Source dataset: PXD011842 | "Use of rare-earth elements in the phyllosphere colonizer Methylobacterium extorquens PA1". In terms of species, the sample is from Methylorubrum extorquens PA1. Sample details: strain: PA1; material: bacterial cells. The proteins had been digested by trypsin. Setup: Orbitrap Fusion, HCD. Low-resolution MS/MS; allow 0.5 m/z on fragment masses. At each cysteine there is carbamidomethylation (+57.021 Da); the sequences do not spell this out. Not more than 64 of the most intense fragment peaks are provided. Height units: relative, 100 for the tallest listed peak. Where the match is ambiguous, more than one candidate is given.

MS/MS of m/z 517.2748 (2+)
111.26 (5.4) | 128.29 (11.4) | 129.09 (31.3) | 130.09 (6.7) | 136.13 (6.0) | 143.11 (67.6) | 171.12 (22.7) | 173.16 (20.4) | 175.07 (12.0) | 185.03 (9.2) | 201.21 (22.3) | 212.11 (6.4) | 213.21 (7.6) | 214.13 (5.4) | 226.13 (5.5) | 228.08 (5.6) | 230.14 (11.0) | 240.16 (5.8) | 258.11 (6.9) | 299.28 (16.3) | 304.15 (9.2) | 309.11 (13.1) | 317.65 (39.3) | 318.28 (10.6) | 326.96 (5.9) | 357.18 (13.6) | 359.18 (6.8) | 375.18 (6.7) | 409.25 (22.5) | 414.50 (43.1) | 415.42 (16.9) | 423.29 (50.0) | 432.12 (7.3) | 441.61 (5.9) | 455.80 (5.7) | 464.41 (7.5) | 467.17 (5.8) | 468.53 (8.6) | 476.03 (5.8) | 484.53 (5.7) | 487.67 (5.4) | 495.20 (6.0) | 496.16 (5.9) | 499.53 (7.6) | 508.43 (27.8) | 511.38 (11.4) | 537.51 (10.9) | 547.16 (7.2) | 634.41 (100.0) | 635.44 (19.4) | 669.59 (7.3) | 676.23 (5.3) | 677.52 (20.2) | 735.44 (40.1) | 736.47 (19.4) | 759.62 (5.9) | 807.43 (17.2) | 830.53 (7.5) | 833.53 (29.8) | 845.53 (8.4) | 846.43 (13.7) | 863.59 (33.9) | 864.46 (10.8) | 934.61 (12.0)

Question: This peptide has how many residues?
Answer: 9 amino acid residues.

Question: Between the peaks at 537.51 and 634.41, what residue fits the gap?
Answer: The interval measures 96.90 and matches proline (P), residue mass 97.05.

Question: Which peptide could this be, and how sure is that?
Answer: AVQTPQSFR (near certain)

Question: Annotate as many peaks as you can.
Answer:
- a2, 143.11
- b2, 171.12
- y1, 175.07
- b3, 299.28
- y2-H2O, 304.15
- y5++, 317.65
- y3, 409.25
- y7-H2O++, 423.29
- precursor-H2O++, 508.43
- y4, 537.51
- y5, 634.41
- y5 iso1, 635.44
- y6, 735.44
- y6 iso1, 736.47
- y7-H2O, 845.53
- y7-NH3, 846.43
- y7, 863.59
- y7 iso1, 864.46

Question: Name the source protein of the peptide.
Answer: Bifunctional enzyme IspD/IspF (ispDF, B7KRE6), residues 183 to 191.

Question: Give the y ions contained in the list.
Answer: y1, y3, y4, y5, y6 and y7.

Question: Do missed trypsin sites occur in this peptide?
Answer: None present.

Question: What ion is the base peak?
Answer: m/z 634.41 = y5; the last 5 residues (PQSFR), charge 1+.